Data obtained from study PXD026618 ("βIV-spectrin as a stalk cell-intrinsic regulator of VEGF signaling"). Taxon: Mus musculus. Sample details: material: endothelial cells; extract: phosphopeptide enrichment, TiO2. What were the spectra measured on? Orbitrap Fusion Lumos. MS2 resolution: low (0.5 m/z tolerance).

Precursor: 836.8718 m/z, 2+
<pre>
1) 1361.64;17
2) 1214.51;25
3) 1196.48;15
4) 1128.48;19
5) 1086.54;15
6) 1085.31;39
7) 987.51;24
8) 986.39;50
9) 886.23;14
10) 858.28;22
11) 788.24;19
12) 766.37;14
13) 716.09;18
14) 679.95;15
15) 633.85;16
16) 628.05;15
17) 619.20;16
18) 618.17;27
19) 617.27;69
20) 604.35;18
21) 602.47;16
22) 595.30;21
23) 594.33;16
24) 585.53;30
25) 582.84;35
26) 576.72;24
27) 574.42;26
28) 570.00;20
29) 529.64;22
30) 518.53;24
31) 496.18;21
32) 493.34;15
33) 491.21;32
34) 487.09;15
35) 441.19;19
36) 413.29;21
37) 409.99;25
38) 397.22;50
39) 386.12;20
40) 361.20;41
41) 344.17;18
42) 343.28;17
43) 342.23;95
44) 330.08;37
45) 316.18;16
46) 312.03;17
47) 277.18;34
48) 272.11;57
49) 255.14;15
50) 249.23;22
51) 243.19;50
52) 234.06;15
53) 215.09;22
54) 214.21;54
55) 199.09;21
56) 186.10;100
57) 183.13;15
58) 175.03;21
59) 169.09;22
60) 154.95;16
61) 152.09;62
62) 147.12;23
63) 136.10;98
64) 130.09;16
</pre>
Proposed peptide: NVFEVGAGDS[Phospho]PTFPR, very high, 99%
Modifications: phosphorylation on S10; Chemical formula: C71H106N19O26P; Precursor mass error: -0.2 ppm; Explained intensity: 31%; Backbone bonds with an ion: 5 of 14; Taxon: Mus musculus; Neutral mass: 1671.729 Da
What each peak is: y1 (175.03); y2 (272.11); y5 (617.27); b2 (214.21); b3 (361.20); y2-17 (255.14); y6-18 (766.37); y8-98 (858.28); y10-98 (986.39); y12-98 (1214.51); y13-98 (1361.64); b3-17 (344.17); a2 (186.10); prec-98^2 (788.24); y5+i (618.17); y10-98+i (987.51)